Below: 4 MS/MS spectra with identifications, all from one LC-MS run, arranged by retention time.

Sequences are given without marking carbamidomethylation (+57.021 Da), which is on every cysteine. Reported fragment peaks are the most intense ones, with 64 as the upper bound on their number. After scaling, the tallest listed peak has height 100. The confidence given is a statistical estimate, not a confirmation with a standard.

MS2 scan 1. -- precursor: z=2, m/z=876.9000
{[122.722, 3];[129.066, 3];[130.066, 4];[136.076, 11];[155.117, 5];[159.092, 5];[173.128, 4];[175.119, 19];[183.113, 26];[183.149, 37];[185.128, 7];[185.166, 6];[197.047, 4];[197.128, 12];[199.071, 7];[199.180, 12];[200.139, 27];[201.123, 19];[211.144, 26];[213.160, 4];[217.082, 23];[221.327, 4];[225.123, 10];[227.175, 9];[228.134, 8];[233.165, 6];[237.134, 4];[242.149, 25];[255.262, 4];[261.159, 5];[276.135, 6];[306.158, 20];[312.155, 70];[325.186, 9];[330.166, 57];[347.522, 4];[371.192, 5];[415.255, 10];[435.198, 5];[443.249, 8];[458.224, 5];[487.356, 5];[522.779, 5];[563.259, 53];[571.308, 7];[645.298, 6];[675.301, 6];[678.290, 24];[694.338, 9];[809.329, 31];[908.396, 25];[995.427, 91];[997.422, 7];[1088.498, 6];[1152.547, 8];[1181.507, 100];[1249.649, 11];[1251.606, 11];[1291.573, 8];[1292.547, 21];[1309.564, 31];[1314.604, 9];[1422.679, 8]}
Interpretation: ISELQWSVMDQEMR at M+1
Est. probability: 0.90
Other possibilities: none found
Matched intensity: 68%
Protein's organism: Homo sapiens
Matched peaks:
159.092 immonium W
173.128 a2
175.119 y1
183.113 b2-H2O
199.071 int. SE-H2O
201.123 b2
217.082 int. SE
242.149 int. LQ
306.158 y2
312.155 b3-H2O
330.166 b3
371.192 int. ELQ
415.255 a4
435.198 y3
443.249 b4
458.224 int. SELQ
563.259 y4
571.308 b5
678.290 y5
809.329 y6
908.396 y7
995.427 y8
1181.507 y9
1292.547 y10-NH3
1309.564 y10

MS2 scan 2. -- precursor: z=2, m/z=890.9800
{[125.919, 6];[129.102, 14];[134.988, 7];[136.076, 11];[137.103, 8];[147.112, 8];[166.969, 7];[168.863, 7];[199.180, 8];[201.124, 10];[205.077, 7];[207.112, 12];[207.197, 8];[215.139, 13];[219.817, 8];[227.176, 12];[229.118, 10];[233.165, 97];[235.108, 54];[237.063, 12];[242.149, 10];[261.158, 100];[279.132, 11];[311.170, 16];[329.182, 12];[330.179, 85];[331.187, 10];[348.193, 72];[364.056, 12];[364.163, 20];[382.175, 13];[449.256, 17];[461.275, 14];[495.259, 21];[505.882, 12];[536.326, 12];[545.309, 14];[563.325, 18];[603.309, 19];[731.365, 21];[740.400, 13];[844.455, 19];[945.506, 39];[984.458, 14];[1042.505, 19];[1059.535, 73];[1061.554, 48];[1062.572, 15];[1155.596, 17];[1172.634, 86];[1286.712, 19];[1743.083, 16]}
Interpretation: IFSFLLNTLQENVNK at M+1
Est. probability: 0.90
Other possibilities: none found
Matched intensity: 73%
Protein's organism: Homo sapiens
Matched peaks:
129.102 y1-H2O
147.112 y1
199.180 int. LL-CO
207.112 int. FS-CO
215.139 int. TL
227.176 int. LL
233.165 a2
235.108 int. FS
242.149 int. LQ
261.158 b2
311.170 int. LNT-H2O
329.182 int. LNT
330.179 b3-H2O
348.193 b3
364.163 int. FSF-H2O
382.175 int. FSF
461.275 int. SFLL
495.259 b4
603.309 y5
731.365 y6
844.455 y7
945.506 y8
1042.505 y9-NH3
1059.535 y9
1155.596 y10-NH3
1172.634 y10

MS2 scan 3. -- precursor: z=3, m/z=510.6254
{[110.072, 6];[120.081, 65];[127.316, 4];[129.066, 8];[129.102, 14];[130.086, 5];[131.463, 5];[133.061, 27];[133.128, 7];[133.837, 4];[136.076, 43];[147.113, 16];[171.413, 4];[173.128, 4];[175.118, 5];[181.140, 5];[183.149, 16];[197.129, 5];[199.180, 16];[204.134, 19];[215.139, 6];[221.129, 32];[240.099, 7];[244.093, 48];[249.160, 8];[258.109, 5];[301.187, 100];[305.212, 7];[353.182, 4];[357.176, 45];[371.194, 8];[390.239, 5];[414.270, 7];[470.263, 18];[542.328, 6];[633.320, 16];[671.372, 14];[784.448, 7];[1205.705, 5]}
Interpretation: DQLIYLLEQLPGK
Est. probability: 0.99
Other possibilities: none found
Matched intensity: 62%
Protein's organism: Homo sapiens
Matched peaks:
129.102 y1-H2O
130.086 y1-NH3
136.076 immonium Y
147.113 y1
204.134 y2
240.099 int. EQ-H2O
244.093 b2
258.109 int. EQ
301.187 y3
353.182 int. LEQ-H2O
357.176 b3
371.194 int. LEQ
390.239 int. LIY
414.270 y4
470.263 b4
542.328 y5
633.320 b5
671.372 y6
784.448 y7

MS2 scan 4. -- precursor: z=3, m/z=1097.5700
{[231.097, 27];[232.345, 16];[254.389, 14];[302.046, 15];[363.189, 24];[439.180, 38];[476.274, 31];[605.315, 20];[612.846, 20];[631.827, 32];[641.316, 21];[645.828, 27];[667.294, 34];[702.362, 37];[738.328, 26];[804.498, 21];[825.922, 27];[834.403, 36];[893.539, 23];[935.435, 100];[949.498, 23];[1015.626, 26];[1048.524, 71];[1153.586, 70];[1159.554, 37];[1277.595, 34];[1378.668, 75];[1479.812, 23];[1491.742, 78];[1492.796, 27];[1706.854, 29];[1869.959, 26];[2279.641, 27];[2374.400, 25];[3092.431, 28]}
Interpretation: QPTELDALVFGHLYTILTTQLTNDELSEK at M+1
Est. probability: 0.90
Other possibilities: none found
Matched intensity: 57%
Protein's organism: Homo sapiens
Matched peaks:
231.097 int. TE
363.189 y3
439.180 b4-NH3
476.274 y4
605.315 y5
645.828 b12-H2O++
667.294 b6-NH3
738.328 b7-NH3
935.435 y8
949.498 b9-H2O
1048.524 y9
1153.586 b11-H2O
1159.554 y10-NH3
1378.668 y12
1491.742 y13

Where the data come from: Sample: Homo sapiens. The sample: material: cultured cells; fraction: HILIC fraction 7. Protein cleavage by trypsin. Precursor fragmentation: HCD.